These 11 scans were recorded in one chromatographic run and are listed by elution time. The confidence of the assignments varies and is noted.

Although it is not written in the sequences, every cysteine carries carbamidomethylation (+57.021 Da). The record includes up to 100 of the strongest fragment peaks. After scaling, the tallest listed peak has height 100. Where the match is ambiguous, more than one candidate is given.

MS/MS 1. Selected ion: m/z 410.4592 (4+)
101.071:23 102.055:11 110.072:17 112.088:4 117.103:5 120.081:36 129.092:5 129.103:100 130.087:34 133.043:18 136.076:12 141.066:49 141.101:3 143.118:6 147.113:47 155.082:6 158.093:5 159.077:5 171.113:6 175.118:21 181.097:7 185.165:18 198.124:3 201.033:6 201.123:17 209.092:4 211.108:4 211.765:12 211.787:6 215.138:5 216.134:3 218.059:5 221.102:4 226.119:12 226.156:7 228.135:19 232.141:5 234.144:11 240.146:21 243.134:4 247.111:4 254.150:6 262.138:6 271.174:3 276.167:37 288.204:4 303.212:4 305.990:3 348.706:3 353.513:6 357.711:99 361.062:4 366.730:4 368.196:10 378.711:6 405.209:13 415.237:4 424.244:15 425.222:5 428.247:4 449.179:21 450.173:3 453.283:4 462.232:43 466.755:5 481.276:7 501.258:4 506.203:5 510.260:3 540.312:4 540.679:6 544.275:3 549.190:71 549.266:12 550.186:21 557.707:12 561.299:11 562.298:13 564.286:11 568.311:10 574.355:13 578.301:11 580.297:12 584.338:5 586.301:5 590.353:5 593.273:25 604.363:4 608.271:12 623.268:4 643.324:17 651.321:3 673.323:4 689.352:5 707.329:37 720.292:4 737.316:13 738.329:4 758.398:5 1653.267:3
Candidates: unknown
Precursor neutral mass: 1637.808 Da

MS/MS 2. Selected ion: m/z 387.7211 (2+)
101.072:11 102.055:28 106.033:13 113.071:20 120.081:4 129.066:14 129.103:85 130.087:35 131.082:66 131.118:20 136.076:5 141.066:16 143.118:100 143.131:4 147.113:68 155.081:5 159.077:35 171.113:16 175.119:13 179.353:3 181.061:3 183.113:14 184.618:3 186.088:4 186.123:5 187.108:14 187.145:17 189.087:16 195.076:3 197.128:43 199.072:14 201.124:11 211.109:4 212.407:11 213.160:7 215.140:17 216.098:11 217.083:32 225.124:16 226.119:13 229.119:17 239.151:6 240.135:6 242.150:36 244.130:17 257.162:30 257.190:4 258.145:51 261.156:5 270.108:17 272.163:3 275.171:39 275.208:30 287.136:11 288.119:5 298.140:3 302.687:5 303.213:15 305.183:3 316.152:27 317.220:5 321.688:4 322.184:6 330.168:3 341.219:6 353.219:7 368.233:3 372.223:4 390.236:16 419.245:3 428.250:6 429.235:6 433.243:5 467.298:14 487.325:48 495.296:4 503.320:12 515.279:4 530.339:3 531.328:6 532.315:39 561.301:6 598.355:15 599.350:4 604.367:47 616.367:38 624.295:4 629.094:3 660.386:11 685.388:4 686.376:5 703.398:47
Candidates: {"ASEVLQK": "more likely than not, 80%", "other": "less likely, 20%"}
Precursor neutral mass: 773.428 Da
Peak identities:
ion	m/z
y1+ +K	147.113
y2+ +Q	275.171
y4+ +VL	487.325
y5+ +E	616.367
y6+ +S	703.398
b2+ +AS	159.077
b3+ +E	288.119
y1-H2O+	129.103
y1-NH3+	130.087
y2-H2O+	257.162
y2-NH3+	258.145
y5-H2O+	598.355
y6-H2O+	685.388
y6-NH3+	686.376
b2-H2O+	141.066
b3-H2O+	270.108
a2+	131.082
int SEV-H2O	298.140
int SEV	316.152
int VLQ	341.219
int SEVL	429.235
Imm-Q	101.072
Imm-E	102.055

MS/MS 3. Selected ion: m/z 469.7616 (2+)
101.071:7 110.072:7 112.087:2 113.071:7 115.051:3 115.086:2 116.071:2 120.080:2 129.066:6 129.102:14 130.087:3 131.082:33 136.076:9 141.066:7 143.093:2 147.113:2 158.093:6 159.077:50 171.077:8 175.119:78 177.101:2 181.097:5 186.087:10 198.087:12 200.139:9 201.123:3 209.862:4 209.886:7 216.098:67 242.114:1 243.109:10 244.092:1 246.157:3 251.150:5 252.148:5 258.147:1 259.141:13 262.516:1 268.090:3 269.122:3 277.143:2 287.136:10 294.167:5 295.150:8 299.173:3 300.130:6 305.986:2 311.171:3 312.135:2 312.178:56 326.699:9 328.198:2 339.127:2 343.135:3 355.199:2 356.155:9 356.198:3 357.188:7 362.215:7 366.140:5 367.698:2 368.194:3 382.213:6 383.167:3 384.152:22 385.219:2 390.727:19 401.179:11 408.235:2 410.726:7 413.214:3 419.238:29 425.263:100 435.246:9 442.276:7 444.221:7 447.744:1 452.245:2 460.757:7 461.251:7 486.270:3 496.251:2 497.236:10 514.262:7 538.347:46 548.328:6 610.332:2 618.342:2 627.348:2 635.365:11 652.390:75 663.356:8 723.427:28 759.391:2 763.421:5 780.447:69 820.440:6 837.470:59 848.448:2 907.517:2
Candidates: unassigned
Precursor neutral mass: 937.509 Da

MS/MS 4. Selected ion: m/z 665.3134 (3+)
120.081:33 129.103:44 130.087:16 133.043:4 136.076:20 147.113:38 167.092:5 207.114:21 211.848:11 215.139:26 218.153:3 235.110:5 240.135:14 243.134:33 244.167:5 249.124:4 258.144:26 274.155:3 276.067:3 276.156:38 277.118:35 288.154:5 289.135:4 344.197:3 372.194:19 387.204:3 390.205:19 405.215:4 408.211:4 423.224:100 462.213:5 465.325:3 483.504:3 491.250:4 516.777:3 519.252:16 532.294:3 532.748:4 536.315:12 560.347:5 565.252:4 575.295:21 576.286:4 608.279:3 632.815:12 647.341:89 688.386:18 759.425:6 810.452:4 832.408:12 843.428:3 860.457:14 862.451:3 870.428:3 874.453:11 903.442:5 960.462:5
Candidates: {"RGM(+15.99)TLIADCGANADCKPK": "almost certain, 99%"}
Calculated monoisotopic mass: 1992.9180 Da
Explained intensity: 25%
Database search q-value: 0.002
Precursor neutral mass: 1992.918 Da
Peak identities:
ion	m/z
y1+ +K	147.113
y2+ +P	244.167
y4+ +CK	532.294
y7+ +NAD	832.408
y8+ +A	903.442
y9+ +G	960.462
b4+	462.213
b5+ +L	575.295
b5++	288.154
b6+ +I	688.386
b7+ +A	759.425
b8+ +D	874.453
y1-H2O+	129.103
y1-NH3+	130.087
b8-CH4SO+	810.452
Imm-C(cam)	133.043

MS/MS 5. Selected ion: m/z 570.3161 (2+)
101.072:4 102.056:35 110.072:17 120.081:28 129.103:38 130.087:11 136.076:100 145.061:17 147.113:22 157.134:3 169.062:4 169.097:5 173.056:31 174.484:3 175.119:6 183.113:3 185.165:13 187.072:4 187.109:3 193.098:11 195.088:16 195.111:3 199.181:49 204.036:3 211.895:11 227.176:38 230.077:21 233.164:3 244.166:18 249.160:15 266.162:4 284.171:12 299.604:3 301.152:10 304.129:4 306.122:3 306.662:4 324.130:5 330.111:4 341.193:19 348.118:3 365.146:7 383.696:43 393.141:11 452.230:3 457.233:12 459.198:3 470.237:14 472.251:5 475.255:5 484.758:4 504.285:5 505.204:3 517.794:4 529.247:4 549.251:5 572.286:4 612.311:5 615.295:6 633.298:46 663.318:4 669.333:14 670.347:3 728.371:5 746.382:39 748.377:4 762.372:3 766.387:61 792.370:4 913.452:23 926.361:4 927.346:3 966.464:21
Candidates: {"ILFPGHEQAK": "highly likely, 85%", "other": "less likely, 15%"}
Calculated monoisotopic mass: 1138.6135 Da
Explained intensity: 43%
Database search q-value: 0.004
Precursor neutral mass: 1138.618 Da
Peak identities:
ion	m/z
y1+ +K	147.113
y4+ +EQA	475.255
y5+ +H	612.311
y5++	306.662
y6+ +G	669.333
y7+ +P	766.387
y7++	383.696
y8+ +F	913.452
y8++	457.233
b2+ +IL	227.176
y1-H2O+	129.103
y1-NH3+	130.087
y7-H2O+	748.377
a2+	199.181
int GHE-H2O	306.122
int GHE	324.130
Imm-Q	101.072
Imm-E	102.056
Imm-H	110.072
Imm-F	120.081

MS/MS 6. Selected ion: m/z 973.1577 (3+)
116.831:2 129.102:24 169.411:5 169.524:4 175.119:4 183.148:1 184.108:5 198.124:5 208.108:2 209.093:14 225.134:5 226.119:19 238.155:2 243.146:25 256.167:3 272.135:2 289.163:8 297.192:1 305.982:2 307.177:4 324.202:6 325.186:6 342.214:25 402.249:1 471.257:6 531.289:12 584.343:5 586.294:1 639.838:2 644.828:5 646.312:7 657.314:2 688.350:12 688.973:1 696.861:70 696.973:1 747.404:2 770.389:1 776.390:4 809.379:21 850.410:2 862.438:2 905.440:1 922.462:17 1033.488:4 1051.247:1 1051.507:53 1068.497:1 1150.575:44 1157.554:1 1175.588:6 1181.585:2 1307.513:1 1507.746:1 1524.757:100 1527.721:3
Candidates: unidentified
Precursor neutral mass: 2916.451 Da

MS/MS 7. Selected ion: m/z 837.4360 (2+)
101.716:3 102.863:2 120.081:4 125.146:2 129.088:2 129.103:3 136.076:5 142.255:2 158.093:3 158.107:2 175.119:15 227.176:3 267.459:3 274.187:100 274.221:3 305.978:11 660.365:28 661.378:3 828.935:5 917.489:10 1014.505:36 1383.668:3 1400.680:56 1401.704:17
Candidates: {"ILEQCVRDTGIDVR": "highly likely, 90%"}
Calculated monoisotopic mass: 1672.8567 Da
Explained intensity: 77%
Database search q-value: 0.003
Precursor neutral mass: 1672.857 Da
Peak identities:
ion	m/z
y1+ +R	175.119
y2+ +V	274.187
y6+	660.365
b2+ +IL	227.176
b8+	1014.505
b12+	1400.680
y1-NH3+	158.093
b12-NH3+	1383.668
prec-NH3++	828.935

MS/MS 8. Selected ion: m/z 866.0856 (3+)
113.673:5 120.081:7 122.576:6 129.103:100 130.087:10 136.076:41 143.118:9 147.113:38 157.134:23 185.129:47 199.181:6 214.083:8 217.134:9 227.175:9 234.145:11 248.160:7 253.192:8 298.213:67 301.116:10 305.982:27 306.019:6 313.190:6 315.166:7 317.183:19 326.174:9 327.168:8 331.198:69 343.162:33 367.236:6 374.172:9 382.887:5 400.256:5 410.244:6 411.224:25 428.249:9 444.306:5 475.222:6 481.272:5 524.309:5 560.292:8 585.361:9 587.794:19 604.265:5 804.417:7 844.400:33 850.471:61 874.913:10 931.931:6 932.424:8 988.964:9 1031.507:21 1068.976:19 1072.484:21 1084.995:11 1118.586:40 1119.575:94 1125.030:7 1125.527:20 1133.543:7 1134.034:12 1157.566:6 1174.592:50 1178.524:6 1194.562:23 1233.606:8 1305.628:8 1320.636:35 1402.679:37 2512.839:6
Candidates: {"IKGEPFETEYPMPNFDRVDPSK": "highly likely, 90%"}
Calculated monoisotopic mass: 2595.2315 Da
Explained intensity: 42%
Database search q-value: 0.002
Precursor neutral mass: 2595.235 Da
Peak identities:
ion	m/z
y1+ +K	147.113
y2+ +S	234.145
y3+ +P	331.198
y10+	1174.592
y10++	587.794
y11+ +M	1305.628
y12+ +P	1402.679
y18++	1084.995
b4+	428.249
b9+	1031.507
b10+ +Y	1194.562
b19++	1133.543
y1-H2O+	129.103
y1-NH3+	130.087
y3-H2O+	313.190
y10-NH3+	1157.566
b4-H2O+	410.244
b4-NH3+	411.224
b19-NH3++	1125.030
a4+	400.256
int KGE	315.166
int EPF	374.172
int PFET	475.222
int PFETE	604.265
Imm-F	120.081
Imm-Y	136.076

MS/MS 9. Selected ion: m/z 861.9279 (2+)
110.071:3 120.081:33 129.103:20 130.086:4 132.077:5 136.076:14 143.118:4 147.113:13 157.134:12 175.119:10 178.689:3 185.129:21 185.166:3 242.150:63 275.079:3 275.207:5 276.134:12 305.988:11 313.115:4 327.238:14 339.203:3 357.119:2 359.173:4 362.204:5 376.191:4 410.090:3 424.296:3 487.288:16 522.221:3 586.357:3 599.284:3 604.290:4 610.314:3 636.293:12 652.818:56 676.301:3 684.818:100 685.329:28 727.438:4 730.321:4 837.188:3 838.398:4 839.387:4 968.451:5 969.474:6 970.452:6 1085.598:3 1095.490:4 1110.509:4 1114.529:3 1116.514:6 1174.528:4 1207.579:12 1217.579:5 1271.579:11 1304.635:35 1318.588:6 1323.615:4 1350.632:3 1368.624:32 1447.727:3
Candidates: {"ALGLPPGM(+15.99)SICTFSQK": "highly likely, 95%"}
Calculated monoisotopic mass: 1721.8481 Da
Explained intensity: 66%
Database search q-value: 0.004
Precursor neutral mass: 1721.841 Da
Peak identities:
ion	m/z
y1+ +K	147.113
y3+ +SQ	362.204
y5+ +TF	610.314
y10+	1174.528
y11+ +P	1271.579
y11++	636.293
y12+ +P	1368.624
y12++	684.818
b2+ +AL	185.129
b3+ +G	242.150
y1-H2O+	129.103
y1-NH3+	130.086
y11-CH4SO+	1207.579
y11-CH4SO++	604.290
y12-CH4SO+	1304.635
y12-H2O+	1350.632
y12-CH4SO++	652.818
y12-NH3++	676.301
a2+	157.134
int PPGM(+15.99)SI	599.284
Imm-F	120.081

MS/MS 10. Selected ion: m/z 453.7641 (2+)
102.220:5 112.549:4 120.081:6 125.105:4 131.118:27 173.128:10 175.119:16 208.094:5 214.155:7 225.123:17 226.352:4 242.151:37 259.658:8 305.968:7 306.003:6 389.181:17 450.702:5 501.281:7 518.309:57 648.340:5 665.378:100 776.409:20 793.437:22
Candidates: {"IQFPFVR": "highly likely, 90%"}
Calculated monoisotopic mass: 905.5123 Da
Explained intensity: 75%
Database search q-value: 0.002
Precursor neutral mass: 905.514 Da
Peak identities:
ion	m/z
y1+ +R	175.119
y4+ +PFV	518.309
y4++	259.658
y5+ +F	665.378
y6+ +Q	793.437
b2+ +IQ	242.151
y4-NH3+	501.281
y6-NH3+	776.409
b2-NH3+	225.123
a2+	214.155
Imm-F	120.081

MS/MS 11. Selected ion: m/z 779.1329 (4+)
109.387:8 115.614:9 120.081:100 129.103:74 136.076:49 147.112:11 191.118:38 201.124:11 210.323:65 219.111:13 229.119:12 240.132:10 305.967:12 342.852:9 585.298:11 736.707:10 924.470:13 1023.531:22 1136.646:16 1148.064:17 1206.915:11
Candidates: unassigned
Precursor neutral mass: 3112.502 Da

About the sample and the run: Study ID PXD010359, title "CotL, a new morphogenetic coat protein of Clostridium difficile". The sample is from Clostridioides difficile 630. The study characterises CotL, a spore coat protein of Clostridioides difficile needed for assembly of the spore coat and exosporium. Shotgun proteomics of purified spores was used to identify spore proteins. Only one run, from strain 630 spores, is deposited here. The sample: strain: 630; material: spores; extract: total spore proteins, urea 8 M. The proteins had been digested by trypsin. These are HCD spectra acquired on Q Exactive HF.